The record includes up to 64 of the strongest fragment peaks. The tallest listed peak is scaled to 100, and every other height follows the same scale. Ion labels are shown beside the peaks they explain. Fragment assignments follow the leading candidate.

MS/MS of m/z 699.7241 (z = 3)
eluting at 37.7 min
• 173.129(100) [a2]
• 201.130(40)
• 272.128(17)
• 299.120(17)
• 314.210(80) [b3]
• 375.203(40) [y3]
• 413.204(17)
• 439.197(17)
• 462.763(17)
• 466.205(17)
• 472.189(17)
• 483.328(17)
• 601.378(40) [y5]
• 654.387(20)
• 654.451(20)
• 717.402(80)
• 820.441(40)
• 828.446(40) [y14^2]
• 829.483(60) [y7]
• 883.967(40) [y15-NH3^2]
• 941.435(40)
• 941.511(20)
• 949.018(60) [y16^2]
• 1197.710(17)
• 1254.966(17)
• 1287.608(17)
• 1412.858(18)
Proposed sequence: SLLQNEIDQKVLDLLAER 90%
Calculated monoisotopic mass: 2096.1477 Da
Mass error: +1.3 ppm
Explained intensity: 50%
Bonds covered: 6 of 17
Order not shown by the fragments: S1-L2, N5-V11, L12-D13, A16-R18

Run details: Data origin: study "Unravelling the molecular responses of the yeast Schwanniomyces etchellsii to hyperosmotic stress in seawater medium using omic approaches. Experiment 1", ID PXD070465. Schwanniomyces etchellsii was grown in freshwater-based (YPD) or seawater-based (SW-YPD) medium and sampled at different growth stages. Proteomes were compared to find molecular features behind its halotolerance. Proteolysis: trypsin. The experiment used TripleTOF 6600+ as its mass spectrometer.